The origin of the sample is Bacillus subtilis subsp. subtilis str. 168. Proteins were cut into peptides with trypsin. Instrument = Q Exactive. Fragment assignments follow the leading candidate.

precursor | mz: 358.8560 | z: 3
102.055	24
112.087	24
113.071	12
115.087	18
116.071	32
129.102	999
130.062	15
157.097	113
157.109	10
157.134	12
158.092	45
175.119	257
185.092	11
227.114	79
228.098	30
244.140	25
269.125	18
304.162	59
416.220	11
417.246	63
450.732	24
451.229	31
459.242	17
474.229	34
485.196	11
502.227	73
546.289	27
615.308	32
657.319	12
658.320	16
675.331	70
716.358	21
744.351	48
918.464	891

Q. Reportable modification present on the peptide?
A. Yes; deamidation on Q8.

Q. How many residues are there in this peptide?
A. 9 residues.

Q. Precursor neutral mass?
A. 1073.546 Da, found by subtracting 1.00728 from the m/z and multiplying the difference by 3.

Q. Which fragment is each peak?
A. 175.119: y(1), 304.162: y(2), 417.246: y(3), 546.289: y(4), 675.331: y(5), 416.220: y(6)^2+, 918.464: y(7), 157.097: b(2), 658.320: b(6), 157.109: y(1)-H2O, 158.092: y(1)-NH3, 657.319: y(5)-H2O, 129.102: a(2), 244.140: internal-SR, 502.227: internal-SREE, 102.055: imm. E, 112.087: imm. R-NH3

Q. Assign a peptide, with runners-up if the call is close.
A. GVSREEIQ[Deamidated]R
Est. probability: 99%
Alternatives: -

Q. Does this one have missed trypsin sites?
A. 1, located after R4.